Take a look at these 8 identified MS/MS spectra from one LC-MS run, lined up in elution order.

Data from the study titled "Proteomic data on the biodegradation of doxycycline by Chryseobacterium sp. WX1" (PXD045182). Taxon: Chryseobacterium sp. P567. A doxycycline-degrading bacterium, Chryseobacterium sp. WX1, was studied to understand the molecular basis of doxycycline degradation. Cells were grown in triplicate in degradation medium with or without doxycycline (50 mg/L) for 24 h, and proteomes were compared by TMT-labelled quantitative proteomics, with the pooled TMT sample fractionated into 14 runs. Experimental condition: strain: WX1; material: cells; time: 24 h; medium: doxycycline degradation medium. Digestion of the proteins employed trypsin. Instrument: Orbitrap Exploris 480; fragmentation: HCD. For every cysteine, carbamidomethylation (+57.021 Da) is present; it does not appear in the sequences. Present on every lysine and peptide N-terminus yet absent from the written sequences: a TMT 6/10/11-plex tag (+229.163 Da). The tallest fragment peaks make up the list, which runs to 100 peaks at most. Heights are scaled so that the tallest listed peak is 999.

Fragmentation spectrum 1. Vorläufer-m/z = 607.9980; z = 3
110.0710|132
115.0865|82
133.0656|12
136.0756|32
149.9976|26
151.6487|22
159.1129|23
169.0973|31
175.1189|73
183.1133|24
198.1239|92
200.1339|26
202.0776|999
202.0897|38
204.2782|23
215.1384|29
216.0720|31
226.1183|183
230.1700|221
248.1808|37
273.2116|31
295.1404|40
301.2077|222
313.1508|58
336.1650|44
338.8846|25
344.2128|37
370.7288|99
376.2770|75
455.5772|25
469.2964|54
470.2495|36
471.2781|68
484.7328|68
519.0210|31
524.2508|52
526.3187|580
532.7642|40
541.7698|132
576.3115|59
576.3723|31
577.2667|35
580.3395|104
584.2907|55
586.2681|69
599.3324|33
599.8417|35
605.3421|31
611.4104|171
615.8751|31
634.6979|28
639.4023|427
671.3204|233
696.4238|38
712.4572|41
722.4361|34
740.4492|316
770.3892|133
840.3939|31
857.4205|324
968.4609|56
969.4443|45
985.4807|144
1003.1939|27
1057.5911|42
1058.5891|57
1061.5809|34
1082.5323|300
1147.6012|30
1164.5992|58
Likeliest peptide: APAGITPQSVSNHASR (0.99)
Calculated mass: 1820.9696 Da
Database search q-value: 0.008
Residues whose order the peaks leave open: P2-A3, H13-S15
Assigned peaks: y1 (175.1189), y4 (470.2495), y5 (584.2907), y6 (671.3204), y6^2+ (336.1650), y7 (770.3892), y8 (857.4205), y9 (985.4807), y10 (1082.5323), y10^2+ (541.7698), b1 (301.2077), b3 (469.2964), b4 (526.3187), b5 (639.4023), b6 (740.4492), y8-17 (840.3939), y9-17 (968.4609), y9-17^2+ (484.7328), y10-18^2+ (532.7642), b6-18 (722.4361), a1 (273.2116), a5 (611.4104), a6 (712.4572), int PA (169.0973), int PQ-28 (198.1239), int IT (215.1384), int PQ (226.1183), int PQS-18 (295.1404), int PQS (313.1508), Imm-H (110.0710), cleaved tag (230.1700)

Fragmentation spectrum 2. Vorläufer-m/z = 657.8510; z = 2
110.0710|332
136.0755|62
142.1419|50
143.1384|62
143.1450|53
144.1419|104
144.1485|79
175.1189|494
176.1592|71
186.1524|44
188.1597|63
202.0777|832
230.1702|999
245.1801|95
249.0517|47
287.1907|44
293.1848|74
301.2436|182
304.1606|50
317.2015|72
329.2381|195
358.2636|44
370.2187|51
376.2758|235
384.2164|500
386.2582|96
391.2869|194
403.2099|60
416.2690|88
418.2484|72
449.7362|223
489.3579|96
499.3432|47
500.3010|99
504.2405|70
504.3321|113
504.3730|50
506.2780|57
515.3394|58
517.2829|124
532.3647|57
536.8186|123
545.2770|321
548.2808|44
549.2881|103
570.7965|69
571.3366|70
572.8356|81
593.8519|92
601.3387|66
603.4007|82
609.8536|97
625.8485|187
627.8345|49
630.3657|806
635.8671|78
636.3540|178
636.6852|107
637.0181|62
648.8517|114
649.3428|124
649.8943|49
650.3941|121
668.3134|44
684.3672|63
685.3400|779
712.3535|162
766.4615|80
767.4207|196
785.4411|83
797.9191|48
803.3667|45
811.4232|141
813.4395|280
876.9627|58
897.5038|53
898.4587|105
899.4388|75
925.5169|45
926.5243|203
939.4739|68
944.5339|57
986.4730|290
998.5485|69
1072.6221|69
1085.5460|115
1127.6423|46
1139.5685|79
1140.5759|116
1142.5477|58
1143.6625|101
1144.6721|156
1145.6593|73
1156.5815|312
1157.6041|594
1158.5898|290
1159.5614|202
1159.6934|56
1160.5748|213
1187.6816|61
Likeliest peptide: VSVDHMIER (0.90)
Calculated mass: 1313.6965 Da
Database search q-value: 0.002
Residues whose order the peaks leave open: none
Assigned peaks: y1 (175.1189), y2 (304.1606), y4 (548.2808), y5 (685.3400), y7 (899.4388), y8 (986.4730), b1 (329.2381), b2 (416.2690), b3 (515.3394), b4 (630.3657), b5 (767.4207), b5^2+ (384.2164), b6 (898.4587), b6^2+ (449.7362), b7^2+ (506.2780), b8 (1140.5759), b8^2+ (570.7965), y5-17 (668.3134), a1 (301.2436), precursor-18^2+ (648.8517), precursor-17^2+ (649.3428), Imm-H (110.0710), cleaved tag (230.1702)

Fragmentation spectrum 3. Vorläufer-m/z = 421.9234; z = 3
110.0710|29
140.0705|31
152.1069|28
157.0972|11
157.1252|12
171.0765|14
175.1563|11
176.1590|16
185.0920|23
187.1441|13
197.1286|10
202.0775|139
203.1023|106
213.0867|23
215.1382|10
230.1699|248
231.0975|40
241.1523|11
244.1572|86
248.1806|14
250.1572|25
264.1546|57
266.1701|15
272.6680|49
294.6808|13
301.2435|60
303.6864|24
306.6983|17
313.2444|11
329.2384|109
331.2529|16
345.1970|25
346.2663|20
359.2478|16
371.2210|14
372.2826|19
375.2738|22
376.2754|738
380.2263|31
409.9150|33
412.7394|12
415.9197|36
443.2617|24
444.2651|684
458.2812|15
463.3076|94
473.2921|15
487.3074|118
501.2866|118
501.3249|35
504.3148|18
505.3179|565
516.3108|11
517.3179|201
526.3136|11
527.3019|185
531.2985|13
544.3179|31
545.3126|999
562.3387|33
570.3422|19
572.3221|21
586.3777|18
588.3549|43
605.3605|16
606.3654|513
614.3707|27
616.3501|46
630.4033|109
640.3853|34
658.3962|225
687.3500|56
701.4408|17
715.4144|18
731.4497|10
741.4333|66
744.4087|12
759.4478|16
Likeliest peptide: VDTLTEK (0.95)
Calculated mass: 1262.7488 Da
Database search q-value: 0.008
Residues whose order the peaks leave open: none
Assigned peaks: y1 (376.2754), y2 (505.3179), y3 (606.3654), y3^2+ (303.6864), b1 (329.2384), b2 (444.2651), b3 (545.3126), b4 (658.3962), b5 (759.4478), y1-17 (359.2478), y2-18 (487.3074), y2-18^2+ (244.1572), y3-18 (588.3549), y3-18^2+ (294.6808), y4-18 (701.4408), b3-18 (527.3019), b4-18 (640.3853), b5-18 (741.4333), a1 (301.2435), a3 (517.3179), a4 (630.4033), a5 (731.4497), precursor-18^3+ (415.9197), int TL-28 (187.1441), int TL-18 (197.1286), int TE-28 (203.1023), int TE-18 (213.0867), int TL (215.1382), int TE (231.0975), cleaved tag (230.1699)

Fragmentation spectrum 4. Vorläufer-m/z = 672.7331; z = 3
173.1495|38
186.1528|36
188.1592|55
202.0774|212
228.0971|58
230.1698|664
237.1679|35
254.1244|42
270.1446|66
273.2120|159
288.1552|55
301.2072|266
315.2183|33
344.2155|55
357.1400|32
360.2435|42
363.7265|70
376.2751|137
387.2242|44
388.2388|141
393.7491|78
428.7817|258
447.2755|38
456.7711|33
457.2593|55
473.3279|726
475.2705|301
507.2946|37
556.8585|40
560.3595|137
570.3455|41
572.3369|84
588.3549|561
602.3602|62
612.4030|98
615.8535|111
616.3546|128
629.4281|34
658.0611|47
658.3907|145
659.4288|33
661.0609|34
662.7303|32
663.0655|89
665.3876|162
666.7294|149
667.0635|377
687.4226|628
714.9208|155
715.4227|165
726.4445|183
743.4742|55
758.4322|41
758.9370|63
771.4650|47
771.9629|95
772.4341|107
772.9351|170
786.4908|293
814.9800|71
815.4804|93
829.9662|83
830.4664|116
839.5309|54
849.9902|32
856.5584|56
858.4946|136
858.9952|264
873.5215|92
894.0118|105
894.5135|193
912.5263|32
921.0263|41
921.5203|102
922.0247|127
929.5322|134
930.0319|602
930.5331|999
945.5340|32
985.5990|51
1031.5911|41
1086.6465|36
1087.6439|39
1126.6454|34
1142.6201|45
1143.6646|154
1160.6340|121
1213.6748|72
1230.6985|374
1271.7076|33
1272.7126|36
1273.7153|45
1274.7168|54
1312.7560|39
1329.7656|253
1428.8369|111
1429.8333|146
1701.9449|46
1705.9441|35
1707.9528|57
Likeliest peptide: ASSIVVSGTEINRPK (0.99)
Calculated mass: 2015.1781 Da
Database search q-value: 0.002
Residues whose order the peaks leave open: none
Assigned peaks: y1 (376.2751), y2 (473.3279), y2^2+ (237.1679), y3 (629.4281), y3^2+ (315.2183), y4 (743.4742), y5 (856.5584), y5^2+ (428.7817), y6 (985.5990), y7 (1086.6465), y8 (1143.6646), y8^2+ (572.3369), y9 (1230.6985), y9^2+ (615.8535), y10 (1329.7656), y10^2+ (665.3876), y11 (1428.8369), y11^2+ (714.9208), y12^2+ (771.4650), y13^2+ (814.9800), y14^2+ (858.4946), b1 (301.2072), b2 (388.2388), b3 (475.2705), b4 (588.3549), b5 (687.4226), b6 (786.4908), b7 (873.5215), b9 (1031.5911), b10 (1160.6340), b11 (1273.7153), b13^2+ (772.4341), y3-17 (612.4030), y4-17 (726.4445), y4-17^2+ (363.7265), y5-17 (839.5309), y8-17 (1126.6454), y9-17 (1213.6748), b3-18 (457.2593), b4-18 (570.3455), b8-18 (912.5263), b10-18 (1142.6201), a1 (273.2120), a2 (360.2435), a3 (447.2755), a4 (560.3595), a5 (659.4288), precursor-18^3+ (666.7294), precursor-17^3+ (667.0635), int SSI-18 (270.1446), int SSI (288.1552), int SSIV (387.2242), cleaved tag (230.1698), y9^2+ iso1 (616.3546), y11^2+ iso1 (715.4227), b13^2+ iso1 (772.9351), y13^2+ iso1 (815.4804), y14^2+ iso1 (858.9952), y7 iso1 (1087.6439), b11 iso1 (1274.7168), y11 iso1 (1429.8333)

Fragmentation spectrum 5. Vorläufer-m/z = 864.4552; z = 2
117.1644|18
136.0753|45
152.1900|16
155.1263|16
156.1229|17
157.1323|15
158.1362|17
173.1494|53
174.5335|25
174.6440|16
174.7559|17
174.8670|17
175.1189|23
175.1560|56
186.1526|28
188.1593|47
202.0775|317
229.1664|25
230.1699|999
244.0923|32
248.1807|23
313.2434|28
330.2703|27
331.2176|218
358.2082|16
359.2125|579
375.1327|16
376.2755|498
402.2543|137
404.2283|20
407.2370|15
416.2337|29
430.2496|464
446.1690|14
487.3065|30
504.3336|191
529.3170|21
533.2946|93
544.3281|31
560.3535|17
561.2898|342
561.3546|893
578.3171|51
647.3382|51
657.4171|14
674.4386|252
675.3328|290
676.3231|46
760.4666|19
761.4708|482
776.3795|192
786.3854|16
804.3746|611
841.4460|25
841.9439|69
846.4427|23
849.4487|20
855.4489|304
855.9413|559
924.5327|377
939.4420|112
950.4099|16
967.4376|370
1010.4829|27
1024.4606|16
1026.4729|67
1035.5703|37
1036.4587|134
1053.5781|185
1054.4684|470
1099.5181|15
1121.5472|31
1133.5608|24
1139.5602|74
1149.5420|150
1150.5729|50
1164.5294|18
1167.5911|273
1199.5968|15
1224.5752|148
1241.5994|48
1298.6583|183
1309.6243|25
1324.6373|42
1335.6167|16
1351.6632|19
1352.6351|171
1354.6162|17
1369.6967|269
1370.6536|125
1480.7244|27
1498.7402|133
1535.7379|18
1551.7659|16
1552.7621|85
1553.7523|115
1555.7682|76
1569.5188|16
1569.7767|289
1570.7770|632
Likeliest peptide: EAMNEYSIGQK (0.99)
Calculated mass: 1726.8966 Da
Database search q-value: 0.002
Residues whose order the peaks leave open: none
Assigned peaks: y1 (376.2755), y2 (504.3336), y3 (561.3546), y4 (674.4386), y5 (761.4708), y6 (924.5327), y7 (1053.5781), y9 (1298.6583), y10 (1369.6967), b1 (359.2125), b2 (430.2496), b3 (561.2898), b4 (675.3328), b5 (804.3746), b6 (967.4376), b7 (1054.4684), b9 (1224.5752), b10 (1352.6351), y2-17 (487.3065), y3-17 (544.3281), y4-17 (657.4171), y7-18 (1035.5703), b6-17 (950.4099), b7-18 (1036.4587), b8-18 (1149.5420), b10-17 (1335.6167), a1 (331.2176), a2 (402.2543), a3 (533.2946), a4 (647.3382), a5 (776.3795), a6 (939.4420), a7 (1026.4729), a10 (1324.6373), precursor-18^2+ (855.4489), precursor-17^2+ (855.9413), int NE (244.0923), int MNE (375.1327), int AMNE (446.1690), Imm-Y (136.0753), cleaved tag (230.1699)

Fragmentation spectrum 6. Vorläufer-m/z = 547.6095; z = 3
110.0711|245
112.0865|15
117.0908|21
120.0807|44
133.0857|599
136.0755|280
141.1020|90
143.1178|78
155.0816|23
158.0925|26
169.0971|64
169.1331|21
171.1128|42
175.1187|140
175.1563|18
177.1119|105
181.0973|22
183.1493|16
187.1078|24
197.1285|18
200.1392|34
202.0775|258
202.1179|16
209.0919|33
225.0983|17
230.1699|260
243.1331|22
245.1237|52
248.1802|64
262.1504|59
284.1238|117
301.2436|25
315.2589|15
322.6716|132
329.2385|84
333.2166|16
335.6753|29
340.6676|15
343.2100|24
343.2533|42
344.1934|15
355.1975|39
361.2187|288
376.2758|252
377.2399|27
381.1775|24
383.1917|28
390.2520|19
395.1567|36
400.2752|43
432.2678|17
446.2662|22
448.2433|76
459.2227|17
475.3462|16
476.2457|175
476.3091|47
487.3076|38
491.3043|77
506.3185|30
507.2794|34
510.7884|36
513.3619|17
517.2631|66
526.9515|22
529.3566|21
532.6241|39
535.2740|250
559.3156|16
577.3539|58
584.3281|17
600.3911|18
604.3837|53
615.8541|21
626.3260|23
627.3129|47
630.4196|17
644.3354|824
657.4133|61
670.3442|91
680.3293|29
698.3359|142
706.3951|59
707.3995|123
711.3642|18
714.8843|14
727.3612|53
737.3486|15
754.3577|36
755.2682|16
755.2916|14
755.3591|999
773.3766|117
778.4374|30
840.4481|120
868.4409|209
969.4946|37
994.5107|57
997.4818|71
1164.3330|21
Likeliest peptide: MSSYGLEPADVSR (0.99)
Calculated mass: 1639.8079 Da
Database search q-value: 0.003
Residues whose order the peaks leave open: M1-S2, P8-A9
Assigned peaks: y1 (175.1187), y2 (262.1504), y3 (361.2187), y4 (476.2457), y6 (644.3354), y6^2+ (322.6716), y7 (773.3766), b2 (448.2433), b3 (535.2740), b4 (698.3359), b5 (755.3591), b6 (868.4409), b7 (997.4818), y1-17 (158.0925), y2-17 (245.1237), y3-18 (343.2100), y3-17 (344.1934), y4-17 (459.2227), y6-18 (626.3260), y6-17 (627.3129), b3-18 (517.2631), b4-18 (680.3293), b5-18 (737.3486), a1 (333.2166), a3 (507.2794), a4 (670.3442), a5 (727.3612), a6 (840.4481), a7 (969.4946), int PA-28 (141.1020), int GL-28 (143.1178), int PA (169.0971), int GL (171.1128), int VS (187.1078), int LE (243.1331), int PAD (284.1238), int PADV (383.1917), int SSYG (395.1567), Imm-R-17 (112.0865), Imm-Y (136.0755), cleaved tag (230.1699)

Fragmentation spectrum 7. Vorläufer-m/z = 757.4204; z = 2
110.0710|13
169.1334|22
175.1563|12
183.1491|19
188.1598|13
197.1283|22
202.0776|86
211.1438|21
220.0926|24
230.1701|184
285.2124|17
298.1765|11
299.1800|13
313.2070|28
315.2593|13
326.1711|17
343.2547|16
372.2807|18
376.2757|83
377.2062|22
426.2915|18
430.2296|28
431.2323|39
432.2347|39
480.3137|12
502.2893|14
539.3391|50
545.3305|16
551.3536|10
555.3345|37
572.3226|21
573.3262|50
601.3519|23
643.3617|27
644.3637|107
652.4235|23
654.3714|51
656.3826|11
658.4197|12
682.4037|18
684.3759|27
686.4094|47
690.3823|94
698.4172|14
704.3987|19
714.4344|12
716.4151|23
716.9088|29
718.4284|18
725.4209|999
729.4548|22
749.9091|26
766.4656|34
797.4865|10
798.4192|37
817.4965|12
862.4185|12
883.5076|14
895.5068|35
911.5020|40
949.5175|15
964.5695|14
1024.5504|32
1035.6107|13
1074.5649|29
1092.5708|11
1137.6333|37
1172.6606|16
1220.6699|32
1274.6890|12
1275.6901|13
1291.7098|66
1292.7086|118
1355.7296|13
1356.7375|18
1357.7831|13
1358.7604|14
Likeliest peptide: M(+15.99)LEENLYK (0.90)
Calculated mass: 1512.8264 Da
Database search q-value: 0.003
Residues whose order the peaks leave open: none
Assigned peaks: y1 (376.2757), y2 (539.3391), y3 (652.4235), y4 (766.4656), y5 (895.5068), y6 (1024.5504), y7 (1137.6333), b1 (377.2062), b5 (862.4185), b2-64 (426.2915), b3-64 (555.3345), b4-64 (684.3759), b5-64 (798.4192), b6-64 (911.5020), b7-64 (1074.5649), precursor-64^2+ (725.4209), cleaved tag (230.1701)

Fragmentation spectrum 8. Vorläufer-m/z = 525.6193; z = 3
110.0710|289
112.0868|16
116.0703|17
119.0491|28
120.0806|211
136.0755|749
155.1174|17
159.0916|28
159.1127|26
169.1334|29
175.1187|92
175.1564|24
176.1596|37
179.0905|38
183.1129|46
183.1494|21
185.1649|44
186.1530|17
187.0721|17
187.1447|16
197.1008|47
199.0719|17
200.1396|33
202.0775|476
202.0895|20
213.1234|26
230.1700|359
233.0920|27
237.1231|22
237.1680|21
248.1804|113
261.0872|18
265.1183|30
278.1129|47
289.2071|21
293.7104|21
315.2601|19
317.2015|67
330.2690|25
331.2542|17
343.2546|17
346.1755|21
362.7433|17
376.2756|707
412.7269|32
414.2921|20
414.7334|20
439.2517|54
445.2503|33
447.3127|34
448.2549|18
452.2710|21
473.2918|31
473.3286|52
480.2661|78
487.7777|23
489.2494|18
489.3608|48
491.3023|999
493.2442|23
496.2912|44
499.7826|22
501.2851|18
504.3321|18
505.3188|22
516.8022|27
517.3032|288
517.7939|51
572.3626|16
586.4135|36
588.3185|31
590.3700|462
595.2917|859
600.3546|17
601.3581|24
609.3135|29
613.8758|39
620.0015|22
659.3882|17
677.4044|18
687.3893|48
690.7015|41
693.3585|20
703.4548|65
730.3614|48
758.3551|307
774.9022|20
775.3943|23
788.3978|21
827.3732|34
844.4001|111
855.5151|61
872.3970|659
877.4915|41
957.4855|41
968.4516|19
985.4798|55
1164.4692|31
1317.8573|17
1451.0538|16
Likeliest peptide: SYDYNLVDK (0.99)
Calculated mass: 1573.8394 Da
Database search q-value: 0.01
Residues whose order the peaks leave open: none
Assigned peaks: y1 (376.2756), y2 (491.3023), y3 (590.3700), y4 (703.4548), b1 (317.2015), b2 (480.2661), b3 (595.2917), b4 (758.3551), b5 (872.3970), b6 (985.4798), y2-18 (473.2918), y3-18 (572.3626), b6-17 (968.4516), a1 (289.2071), a2 (452.2710), a4 (730.3614), a5 (844.4001), a6 (957.4855), int YN (278.1129), Imm-Y (136.0755), cleaved tag (230.1700)